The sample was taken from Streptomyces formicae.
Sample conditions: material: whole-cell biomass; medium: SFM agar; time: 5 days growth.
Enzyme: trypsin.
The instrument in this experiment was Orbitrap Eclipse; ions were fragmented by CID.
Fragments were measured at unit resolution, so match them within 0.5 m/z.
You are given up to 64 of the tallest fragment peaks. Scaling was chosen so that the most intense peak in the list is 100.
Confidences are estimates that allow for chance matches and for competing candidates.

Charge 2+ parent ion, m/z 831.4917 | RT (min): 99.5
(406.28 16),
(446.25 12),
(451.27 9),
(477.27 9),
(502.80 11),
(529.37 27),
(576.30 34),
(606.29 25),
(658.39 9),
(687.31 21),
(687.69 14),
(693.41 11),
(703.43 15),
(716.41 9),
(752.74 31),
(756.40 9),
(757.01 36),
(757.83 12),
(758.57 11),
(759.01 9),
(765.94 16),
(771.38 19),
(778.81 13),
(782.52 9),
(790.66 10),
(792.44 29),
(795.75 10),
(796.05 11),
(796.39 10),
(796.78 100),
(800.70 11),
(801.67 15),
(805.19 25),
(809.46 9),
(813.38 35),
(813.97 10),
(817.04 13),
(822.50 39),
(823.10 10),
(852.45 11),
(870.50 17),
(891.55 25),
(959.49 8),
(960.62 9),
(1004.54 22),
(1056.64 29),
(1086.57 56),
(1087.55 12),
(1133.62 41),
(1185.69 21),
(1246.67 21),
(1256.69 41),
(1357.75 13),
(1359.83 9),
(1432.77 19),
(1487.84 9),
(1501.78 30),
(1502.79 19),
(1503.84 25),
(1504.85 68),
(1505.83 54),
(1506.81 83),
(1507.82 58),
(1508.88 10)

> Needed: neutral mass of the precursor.
Multiplying (m/z − 1.00728) by 2 gives a neutral mass of 1660.969 Da.

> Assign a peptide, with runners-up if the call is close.
(tmtpro)-TAESVVLEILQR, 0.99

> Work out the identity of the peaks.
* 1256.69 = y11
* 1133.62 = b8
* 822.50 = p-H2O^2
* 792.44 = b5
* 1056.64 = y9
* 529.37 = y4
* 606.29 = b3
* 891.55 = b6
* 1004.54 = b7
* 1185.69 = y10
* 1246.67 = b9
* 771.38 = y6
* 870.50 = y7
* 406.28 = b1
* 693.41 = b4
* 1487.84 = b11
* 477.27 = b2
* 1359.83 = b10
* 658.39 = y5

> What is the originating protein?
MoxR-like ATPase (KY5_2074, A0A291Q658), residues 304 to 315.